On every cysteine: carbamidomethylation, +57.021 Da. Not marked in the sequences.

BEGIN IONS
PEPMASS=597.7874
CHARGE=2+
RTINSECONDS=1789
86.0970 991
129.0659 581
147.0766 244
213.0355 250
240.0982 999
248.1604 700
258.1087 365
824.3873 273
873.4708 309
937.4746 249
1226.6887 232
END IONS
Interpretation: EQLGTGM(ox)VDTK - 0.90
Modifications: oxidation on M7
Ions assigned: Imm-L/I at 86.0970 | b2-H2O at 240.0982 | y2 at 248.1604 | b2 at 258.1087 | y8 at 824.3873 | y9-CH4SO at 873.4708 | y9 at 937.4746

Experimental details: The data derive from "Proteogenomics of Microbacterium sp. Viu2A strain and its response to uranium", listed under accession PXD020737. Sampled organism(s): Microbacterium sp. Sample details: strain: Viu2A. The enzyme used for digestion was trypsin. The spectra were recorded on Q Exactive HF.